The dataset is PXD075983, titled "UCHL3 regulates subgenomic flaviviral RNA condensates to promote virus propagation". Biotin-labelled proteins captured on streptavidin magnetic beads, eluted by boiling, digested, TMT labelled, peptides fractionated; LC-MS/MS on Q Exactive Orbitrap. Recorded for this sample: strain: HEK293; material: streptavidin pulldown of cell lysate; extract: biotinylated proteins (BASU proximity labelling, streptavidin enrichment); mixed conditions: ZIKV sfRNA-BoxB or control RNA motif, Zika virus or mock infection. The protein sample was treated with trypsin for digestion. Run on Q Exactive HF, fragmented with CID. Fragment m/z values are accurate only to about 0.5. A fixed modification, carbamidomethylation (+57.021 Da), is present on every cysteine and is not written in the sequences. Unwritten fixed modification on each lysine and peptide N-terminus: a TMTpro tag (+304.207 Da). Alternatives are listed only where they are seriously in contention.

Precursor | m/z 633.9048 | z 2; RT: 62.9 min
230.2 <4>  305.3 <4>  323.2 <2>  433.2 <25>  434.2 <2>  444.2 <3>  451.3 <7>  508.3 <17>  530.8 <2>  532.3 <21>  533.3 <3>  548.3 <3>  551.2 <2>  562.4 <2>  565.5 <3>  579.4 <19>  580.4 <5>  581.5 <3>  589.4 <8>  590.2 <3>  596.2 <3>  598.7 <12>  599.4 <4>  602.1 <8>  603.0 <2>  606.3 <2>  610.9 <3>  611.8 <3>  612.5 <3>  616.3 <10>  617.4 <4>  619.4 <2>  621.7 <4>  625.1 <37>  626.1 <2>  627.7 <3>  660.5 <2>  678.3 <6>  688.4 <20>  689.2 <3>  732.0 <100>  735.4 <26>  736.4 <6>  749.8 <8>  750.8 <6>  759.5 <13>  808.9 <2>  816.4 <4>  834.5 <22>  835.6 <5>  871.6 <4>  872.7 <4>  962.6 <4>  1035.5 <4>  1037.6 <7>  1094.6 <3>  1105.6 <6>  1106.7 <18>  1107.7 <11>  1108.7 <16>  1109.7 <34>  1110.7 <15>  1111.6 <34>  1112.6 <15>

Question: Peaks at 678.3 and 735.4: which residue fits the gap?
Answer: The peaks are 57.1 apart, matching glycine (G) with residue mass 57.0.

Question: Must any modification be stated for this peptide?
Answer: None to report.

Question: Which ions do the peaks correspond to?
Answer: 451.3 = y1, 508.3 = y2, 579.4 = y3, 678.3 = y4, 735.4 = y5, 834.5 = y6, 433.2 = b1, 532.3 = b2, 589.4 = b3, 688.4 = b4, 759.5 = b5, 816.4 = b6, 562.4 = y3-NH3, 625.1 = parent-H2O++, 533.3 = b2 isotope, 580.4 = y3 isotope, 590.2 = b3 isotope, 736.4 = y5 isotope, 835.6 = y6 isotope

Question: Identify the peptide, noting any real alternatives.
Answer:
1) QVGVAGK (near certain)

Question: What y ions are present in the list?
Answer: y1, y2, y3, y4, y5 and y6.

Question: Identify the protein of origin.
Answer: Iron-responsive element-binding protein 2 (IREB2, P48200), residues 345 to 351.